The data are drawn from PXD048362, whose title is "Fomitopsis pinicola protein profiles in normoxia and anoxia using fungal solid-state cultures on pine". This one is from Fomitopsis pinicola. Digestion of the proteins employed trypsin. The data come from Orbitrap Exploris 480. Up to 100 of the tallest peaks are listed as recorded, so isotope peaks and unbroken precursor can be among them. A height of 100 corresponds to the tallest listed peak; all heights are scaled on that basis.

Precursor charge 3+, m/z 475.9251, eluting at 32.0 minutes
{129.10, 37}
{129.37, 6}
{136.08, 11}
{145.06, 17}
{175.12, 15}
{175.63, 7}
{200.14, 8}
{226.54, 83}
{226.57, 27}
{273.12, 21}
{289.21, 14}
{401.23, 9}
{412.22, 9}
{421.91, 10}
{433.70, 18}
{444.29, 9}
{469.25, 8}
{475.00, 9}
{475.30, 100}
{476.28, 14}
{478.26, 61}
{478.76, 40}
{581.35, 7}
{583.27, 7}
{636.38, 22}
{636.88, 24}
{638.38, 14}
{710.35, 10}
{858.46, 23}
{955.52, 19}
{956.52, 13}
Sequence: SGQVVPGYGHGVLR (confidence 99%)
Mods: none
Chemical formula: C63H100N20O18
Mass error: +0.7 ppm
Matched intensity: 38%
Backbone bonds with an ion: 9 of 13
From protein: Citrate synthase (DAEQUDRAFT_377950, A0A165P3L1)
Annotation: 136.08 is Y immonium, 145.06 is b2, 175.12 is y1, 273.12 is b3, 401.23 is y7++, 444.29 is y4, 478.26 is y9++, 478.76 is y9++ M+1, 581.35 is y5, 638.38 is y6, 858.46 is y8, 955.52 is y9, 956.52 is y9 M+1